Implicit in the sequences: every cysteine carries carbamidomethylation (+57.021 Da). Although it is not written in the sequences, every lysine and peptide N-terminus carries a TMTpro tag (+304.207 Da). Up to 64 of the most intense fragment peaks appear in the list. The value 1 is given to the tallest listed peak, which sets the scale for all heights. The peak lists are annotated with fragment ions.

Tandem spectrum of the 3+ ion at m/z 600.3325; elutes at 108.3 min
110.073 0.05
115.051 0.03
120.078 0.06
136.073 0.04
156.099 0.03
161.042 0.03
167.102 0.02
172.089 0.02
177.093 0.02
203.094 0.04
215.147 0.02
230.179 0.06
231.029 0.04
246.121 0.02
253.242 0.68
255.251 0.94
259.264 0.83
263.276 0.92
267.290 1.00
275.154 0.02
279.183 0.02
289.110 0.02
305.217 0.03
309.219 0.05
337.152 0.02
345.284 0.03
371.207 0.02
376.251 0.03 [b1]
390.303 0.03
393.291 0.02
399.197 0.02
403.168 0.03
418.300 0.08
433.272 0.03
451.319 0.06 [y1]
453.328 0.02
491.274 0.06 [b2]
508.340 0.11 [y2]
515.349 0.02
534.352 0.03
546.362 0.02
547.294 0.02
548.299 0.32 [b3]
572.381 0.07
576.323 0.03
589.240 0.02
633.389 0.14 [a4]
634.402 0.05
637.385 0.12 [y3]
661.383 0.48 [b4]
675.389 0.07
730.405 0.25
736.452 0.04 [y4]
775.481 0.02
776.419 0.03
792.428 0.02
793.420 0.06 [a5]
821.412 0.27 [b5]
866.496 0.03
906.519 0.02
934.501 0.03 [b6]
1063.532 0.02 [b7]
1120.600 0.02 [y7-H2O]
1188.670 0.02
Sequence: ADGLCLEVEGK [confident]
PTMs: only the fixed ones | Share of listed intensity explained: 23% | Bonds covered: 10 of 10 | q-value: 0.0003 | Organism: Cricetulus griseus | Measured neutral mass: 1797.976 Da

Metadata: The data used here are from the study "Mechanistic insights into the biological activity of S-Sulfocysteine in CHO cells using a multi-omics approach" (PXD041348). This one is from Cricetulus griseus. Peptides were generated by digestion with trypsin. Spectrometer: timsTOF Pro.